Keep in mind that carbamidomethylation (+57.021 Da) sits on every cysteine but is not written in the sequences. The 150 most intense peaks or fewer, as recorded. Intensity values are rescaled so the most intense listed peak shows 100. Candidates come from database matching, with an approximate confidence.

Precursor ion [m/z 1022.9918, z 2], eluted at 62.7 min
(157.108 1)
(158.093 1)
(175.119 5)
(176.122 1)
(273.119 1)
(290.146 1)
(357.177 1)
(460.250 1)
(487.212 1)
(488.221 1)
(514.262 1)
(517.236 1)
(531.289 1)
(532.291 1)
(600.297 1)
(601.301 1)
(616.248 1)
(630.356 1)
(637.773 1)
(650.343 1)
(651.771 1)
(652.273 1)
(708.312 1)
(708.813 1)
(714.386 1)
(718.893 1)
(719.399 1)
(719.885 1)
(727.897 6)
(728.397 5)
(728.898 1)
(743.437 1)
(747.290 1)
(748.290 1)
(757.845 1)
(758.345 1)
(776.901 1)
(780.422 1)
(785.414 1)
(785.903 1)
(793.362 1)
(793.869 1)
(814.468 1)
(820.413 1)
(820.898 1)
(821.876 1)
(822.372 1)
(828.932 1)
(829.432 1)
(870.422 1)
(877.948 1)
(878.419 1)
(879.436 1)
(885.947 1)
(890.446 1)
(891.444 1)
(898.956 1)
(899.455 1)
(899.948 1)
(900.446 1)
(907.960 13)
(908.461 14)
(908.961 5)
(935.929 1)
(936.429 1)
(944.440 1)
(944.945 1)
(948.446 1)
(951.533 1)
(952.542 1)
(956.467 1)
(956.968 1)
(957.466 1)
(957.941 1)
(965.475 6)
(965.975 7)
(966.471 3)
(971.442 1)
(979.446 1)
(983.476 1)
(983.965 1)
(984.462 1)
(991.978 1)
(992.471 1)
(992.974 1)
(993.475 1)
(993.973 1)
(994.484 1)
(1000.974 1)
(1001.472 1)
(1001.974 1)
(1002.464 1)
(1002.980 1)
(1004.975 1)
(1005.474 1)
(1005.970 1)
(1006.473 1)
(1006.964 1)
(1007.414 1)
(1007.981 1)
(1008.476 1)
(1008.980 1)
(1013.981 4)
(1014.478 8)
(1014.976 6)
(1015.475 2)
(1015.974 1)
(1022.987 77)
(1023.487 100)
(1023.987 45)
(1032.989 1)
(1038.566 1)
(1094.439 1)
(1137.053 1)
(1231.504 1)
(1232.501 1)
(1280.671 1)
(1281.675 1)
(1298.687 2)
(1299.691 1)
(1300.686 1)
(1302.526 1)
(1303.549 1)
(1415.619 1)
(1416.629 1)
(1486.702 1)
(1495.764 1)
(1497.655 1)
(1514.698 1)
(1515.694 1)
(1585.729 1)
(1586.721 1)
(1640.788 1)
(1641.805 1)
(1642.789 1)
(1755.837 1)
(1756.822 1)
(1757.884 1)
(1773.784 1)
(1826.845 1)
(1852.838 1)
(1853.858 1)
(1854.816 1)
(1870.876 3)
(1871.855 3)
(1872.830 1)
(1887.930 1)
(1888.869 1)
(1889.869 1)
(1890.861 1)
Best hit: DDGTSDRPYSHALVAGIDR (prob. 0.99)
Calculated monoisotopic mass: 2043.9610 Da
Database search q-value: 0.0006
From protein: Large ribosomal subunit protein eL27 (RPL27, P61353)
Ion assignments:
| m/z | ion |
|---|---|
| 175.119 | y1 |
| 290.146 | y2 |
| 460.250 | y4 |
| 531.289 | y5 |
| 630.356 | y6 |
| 743.437 | y7 |
| 814.468 | y8 |
| 951.533 | y9 |
| 1038.566 | y10 |
| 1298.687 | y12 |
| 727.897 | y13^2 |
| 785.414 | y14^2 |
| 828.932 | y15^2 |
| 1757.884 | y16 |
| 879.436 | y16^2 |
| 907.960 | y17^2 |
| 965.475 | y18^2 |
| 747.290 | b7 |
| 1007.414 | b9 |
| 1094.439 | b10 |
| 1231.504 | b11 |
| 616.248 | b11^2 |
| 1302.526 | b12 |
| 651.771 | b12^2 |
| 1415.619 | b13 |
| 708.312 | b13^2 |
| 1514.698 | b14 |
| 757.845 | b14^2 |
| 1585.729 | b15 |
| 793.362 | b15^2 |
| 821.876 | b16^2 |
| 1755.837 | b17 |
| 878.419 | b17^2 |
| 1870.876 | b18 |
| 935.929 | b18^2 |
| 157.108 | y1-H2O |
| 158.093 | y1-NH3 |
| 273.119 | y2-NH3 |
| 514.262 | y5-NH3 |
| 1280.671 | y12-H2O |
| 718.893 | y13-H2O^2 |
| 776.901 | y14-NH3^2 |
| 820.413 | y15-NH3^2 |
| 898.956 | y17-H2O^2 |
| 899.455 | y17-NH3^2 |
| 956.467 | y18-H2O^2 |
| 956.968 | y18-NH3^2 |
| 1497.655 | b14-NH3 |
| 1852.838 | b18-H2O |
| 1013.981 | parent-H2O^2 |
| 1014.478 | parent-NH3^2 |
| 1022.987 | parent^2 |
| 357.177 | int AGID |
| 176.122 | y1 13C |
| 532.291 | y5 13C |
| 652.273 | b12^2 13C |
| 708.813 | b13^2 13C |
| 728.397 | y13^2 13C |
| 728.898 | y13^2 13C2 |
| 748.290 | b7 13C |
| 758.345 | b14^2 13C |
| 793.869 | b15^2 13C |
| 822.372 | b16^2 13C |
| 829.432 | y15^2 13C |
| 908.461 | y17^2 13C |
| 908.961 | y17^2 13C2 |
| 936.429 | b18^2 13C |
| 952.542 | y9 13C |
| 957.466 | y18-NH3^2 13C |
| 965.975 | y18^2 13C |
| 966.471 | y18^2 13C2 |
| 1014.976 | parent-NH3^2 13C |
| 1015.475 | parent-NH3^2 13C2 |
| 1015.974 | parent-NH3^2 13C3 |
| 1023.487 | parent^2 13C |
| 1023.987 | parent^2 13C2 |
| 1232.501 | b11 13C |
| 1281.675 | y12-H2O 13C |
| 1299.691 | y12 13C |
| 1300.686 | y12 13C2 |
| 1416.629 | b13 13C |
| 1515.694 | b14 13C |
| 1586.721 | b15 13C |

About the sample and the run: The origin of the sample is Homo sapiens. Cleaved with trypsin. Spectra were recorded on Q Exactive HF using HCD fragmentation.